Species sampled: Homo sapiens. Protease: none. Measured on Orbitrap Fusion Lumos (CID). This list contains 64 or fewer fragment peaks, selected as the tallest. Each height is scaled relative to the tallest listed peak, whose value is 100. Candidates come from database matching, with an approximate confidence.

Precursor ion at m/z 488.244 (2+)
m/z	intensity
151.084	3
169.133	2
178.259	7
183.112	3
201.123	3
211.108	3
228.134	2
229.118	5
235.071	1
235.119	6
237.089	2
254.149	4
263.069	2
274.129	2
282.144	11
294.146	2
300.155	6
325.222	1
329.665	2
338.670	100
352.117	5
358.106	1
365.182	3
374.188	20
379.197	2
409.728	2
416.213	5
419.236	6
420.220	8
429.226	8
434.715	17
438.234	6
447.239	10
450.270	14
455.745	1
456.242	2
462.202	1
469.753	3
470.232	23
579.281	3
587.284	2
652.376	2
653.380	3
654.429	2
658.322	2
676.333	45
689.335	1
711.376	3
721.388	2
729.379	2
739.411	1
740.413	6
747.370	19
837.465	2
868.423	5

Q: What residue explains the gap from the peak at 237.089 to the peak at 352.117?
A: Measured gap 115.028 versus residue mass 115.027: a match to aspartate (D).

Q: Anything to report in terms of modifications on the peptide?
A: Yes. Modification list: oxidation on M8.

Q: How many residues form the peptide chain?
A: Number of residues: 9.

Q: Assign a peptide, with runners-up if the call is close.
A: EVAPVKDM[Oxidation]A
Assignment confidence: firm
Other possibilities: none found

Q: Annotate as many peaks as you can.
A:
  237.089 y2
  352.117 y3
  579.281 y5
  676.333 y6
  338.670 y6^2
  747.370 y7
  374.188 y7^2
  229.118 b2
  300.155 b3
  416.213 y4-CH4SO
  462.202 y4-H2O
  658.322 y6-H2O
  329.665 y6-H2O^2
  365.182 y7-H2O^2
  211.108 b2-H2O
  282.144 b3-H2O
  379.197 b4-H2O
  721.388 b7-H2O
  868.423 b8-H2O
  434.715 b8-H2O^2
  201.123 a2
  456.242 precursor-CH4SO^2
  263.069 DM[Oxidation] internal
  325.222 PVK internal
  587.284 PVKDM[Oxidation] internal